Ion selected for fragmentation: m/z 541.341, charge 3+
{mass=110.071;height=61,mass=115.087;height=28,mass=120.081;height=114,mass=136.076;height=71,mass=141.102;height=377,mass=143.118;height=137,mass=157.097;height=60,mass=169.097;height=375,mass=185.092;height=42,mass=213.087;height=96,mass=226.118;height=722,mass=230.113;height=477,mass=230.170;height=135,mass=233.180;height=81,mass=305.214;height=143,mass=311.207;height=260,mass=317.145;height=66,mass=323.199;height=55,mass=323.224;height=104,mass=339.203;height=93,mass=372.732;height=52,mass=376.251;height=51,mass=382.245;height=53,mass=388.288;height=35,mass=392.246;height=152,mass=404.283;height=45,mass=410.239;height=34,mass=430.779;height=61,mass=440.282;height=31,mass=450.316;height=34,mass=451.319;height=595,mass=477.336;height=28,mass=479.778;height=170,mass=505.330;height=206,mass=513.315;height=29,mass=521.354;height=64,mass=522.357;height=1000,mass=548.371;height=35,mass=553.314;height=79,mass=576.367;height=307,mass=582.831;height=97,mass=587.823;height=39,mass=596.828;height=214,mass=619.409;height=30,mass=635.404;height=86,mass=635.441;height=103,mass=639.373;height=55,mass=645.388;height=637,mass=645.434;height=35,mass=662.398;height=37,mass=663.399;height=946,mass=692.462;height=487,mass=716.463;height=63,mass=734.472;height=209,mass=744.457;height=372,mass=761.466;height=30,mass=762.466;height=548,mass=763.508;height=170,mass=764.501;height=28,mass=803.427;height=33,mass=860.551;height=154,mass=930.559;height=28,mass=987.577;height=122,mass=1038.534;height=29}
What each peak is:
m/z 141.102: PA-CO internal
m/z 169.097: PA internal
m/z 226.118: PAG internal
m/z 305.214: intact tag
m/z 339.203: PAGI internal
m/z 392.246: b1
m/z 410.239: PAGIA internal
m/z 430.779: y6²⁺
m/z 451.319: y1
m/z 477.336: a2
m/z 505.330: b2
m/z 522.357: y2
m/z 548.371: a3
m/z 576.367: b3
m/z 635.404: a4
m/z 635.441: y3
m/z 645.388: b4-H2O
m/z 663.399: b4
m/z 692.462: y4
m/z 734.472: a5
m/z 744.457: b5-H2O
m/z 762.466: b5
m/z 860.551: y6
m/z 930.559: b7
m/z 987.577: b8
Best hit: [+304.2071]-SLASVPAGIAK[+304.2071] 0.99
Chemical formula: C61[13C]14H130N14[15N]4O20; Monoisotopic mass: 1621.0060 Da; Explained intensity: 70%; Bond coverage: 9 of 10; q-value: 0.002; Species: Homo sapiens; Precursor neutral mass: 1621.001 Da; Stretches of unproven order: P6-A7

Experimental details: Sample organism: Homo sapiens. The protease here was trypsin. Run on Orbitrap Exploris 480, fragmented with HCD.